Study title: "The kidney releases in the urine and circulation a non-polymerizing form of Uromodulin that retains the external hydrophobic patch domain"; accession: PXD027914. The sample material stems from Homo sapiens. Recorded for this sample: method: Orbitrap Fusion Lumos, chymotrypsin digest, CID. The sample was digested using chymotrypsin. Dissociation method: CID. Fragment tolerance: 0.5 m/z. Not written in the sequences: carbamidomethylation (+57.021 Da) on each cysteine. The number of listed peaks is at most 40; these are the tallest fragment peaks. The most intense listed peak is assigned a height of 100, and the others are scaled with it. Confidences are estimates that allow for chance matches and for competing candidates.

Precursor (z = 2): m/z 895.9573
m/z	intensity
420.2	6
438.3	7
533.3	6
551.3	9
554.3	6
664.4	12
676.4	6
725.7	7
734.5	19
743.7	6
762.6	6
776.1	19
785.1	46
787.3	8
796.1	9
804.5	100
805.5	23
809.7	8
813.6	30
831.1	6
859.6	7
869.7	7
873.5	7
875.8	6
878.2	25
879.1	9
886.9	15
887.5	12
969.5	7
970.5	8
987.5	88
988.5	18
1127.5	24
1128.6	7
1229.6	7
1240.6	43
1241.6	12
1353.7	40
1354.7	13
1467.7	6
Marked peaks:
| m/z | ion |
|---|---|
| 420.2 | y4-H2O |
| 438.3 | y4 |
| 533.3 | y5-H2O |
| 551.3 | y5 |
| 664.4 | y6 |
| 676.4 | b6 |
| 734.5 | b13(2+) |
| 785.1 | b14(2+) |
| 787.3 | b7-NH3 |
| 804.5 | b7 |
| 805.5 | b7+i |
| 813.6 | b15(2+) |
| 886.9 | p-H2O(2+) |
| 969.5 | y9-H2O |
| 987.5 | y9 |
| 988.5 | y9+i |
| 1127.5 | b10 |
| 1128.6 | b10+i |
| 1229.6 | y11 |
| 1240.6 | b11 |
| 1241.6 | b11+i |
| 1353.7 | b12 |
| 1354.7 | b12+i |
| 1467.7 | b13 |
Top candidate: LHPVDNQPPEILNTGF
Confidence: 99%
Modifications: none
Elemental formula: C81H123N21O25
Precursor error: +0.1 ppm
Share of listed intensity explained: 79%
Bonds covered: 9 of 15
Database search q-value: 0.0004
From protein: FRAS1-related extracellular matrix protein 2 (FREM2, Q5SZK8)
Protein positions: 822-837
Precursor neutral mass: 1789.900 Da